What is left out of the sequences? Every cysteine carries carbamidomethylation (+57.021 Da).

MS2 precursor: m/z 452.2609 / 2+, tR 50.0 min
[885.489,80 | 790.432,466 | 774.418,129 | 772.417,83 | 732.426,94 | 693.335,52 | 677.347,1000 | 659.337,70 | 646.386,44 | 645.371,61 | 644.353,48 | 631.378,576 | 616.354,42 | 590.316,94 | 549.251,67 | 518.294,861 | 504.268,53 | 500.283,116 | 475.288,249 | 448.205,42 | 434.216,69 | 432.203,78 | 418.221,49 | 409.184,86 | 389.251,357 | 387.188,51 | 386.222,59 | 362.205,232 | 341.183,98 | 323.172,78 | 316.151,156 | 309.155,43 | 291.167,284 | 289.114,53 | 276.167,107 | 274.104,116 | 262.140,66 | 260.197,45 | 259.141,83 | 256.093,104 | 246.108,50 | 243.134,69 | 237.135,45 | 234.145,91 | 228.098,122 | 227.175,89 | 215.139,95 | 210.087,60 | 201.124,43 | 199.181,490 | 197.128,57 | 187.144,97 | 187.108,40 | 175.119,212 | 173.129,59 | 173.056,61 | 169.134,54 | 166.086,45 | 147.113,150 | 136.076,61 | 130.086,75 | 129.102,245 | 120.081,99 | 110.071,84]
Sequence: ILSDLAGSK (0.99)
Modified residues: none; Formula: C39H70N10O14; Bond coverage: 8 of 8; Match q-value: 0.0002; Measured neutral mass: 902.507 Da
Labelled peaks:
[885.489,80 [?] | 790.432,466 [y8] | 774.418,129 [?] | 772.417,83 [y8-H2O] | 732.426,94 [?] | 693.335,52 [?] | 677.347,1000 [y7] | 659.337,70 [y7-H2O] | 646.386,44 [?] | 645.371,61 [?] | 644.353,48 [?] | 631.378,576 [?] | 616.354,42 [?] | 590.316,94 [y6] | 549.251,67 [?] | 518.294,861 [?] | 504.268,53 [?] | 500.283,116 [?] | 475.288,249 [y5] | 448.205,42 [?] | 434.216,69 [?] | 432.203,78 [?] | 418.221,49 [?] | 409.184,86 [?] | 389.251,357 [?] | 387.188,51 [int. SDLA] | 386.222,59 [?] | 362.205,232 [y4] | 341.183,98 [?] | 323.172,78 [?] | 316.151,156 [int. LSD] | 309.155,43 [?] | 291.167,284 [y3] | 289.114,53 [?] | 276.167,107 [?] | 274.104,116 [?] | 262.140,66 [?] | 260.197,45 [?] | 259.141,83 [?] | 256.093,104 [?] | 246.108,50 [?] | 243.134,69 [?] | 237.135,45 [?] | 234.145,91 [y2] | 228.098,122 [?] | 227.175,89 [b2] | 215.139,95 [?] | 210.087,60 [?] | 201.124,43 [?] | 199.181,490 [a2] | 197.128,57 [?] | 187.144,97 [?] | 187.108,40 [?] | 175.119,212 [?] | 173.129,59 [?] | 173.056,61 [?] | 169.134,54 [?] | 166.086,45 [?] | 147.113,150 [y1] | 136.076,61 [?] | 130.086,75 [y1-NH3] | 129.102,245 [y1-H2O] | 120.081,99 [?] | 110.071,84 [?]]

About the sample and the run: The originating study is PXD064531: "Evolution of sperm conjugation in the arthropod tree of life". The sample: organism: Cuerna striata; material: spermatostyles (pooled from several males); extract: SDS-PAGE gel slice, in-gel tryptic digest; fraction: gel slice 4. Digestion was done with trypsin. MS used: Orbitrap Fusion Lumos.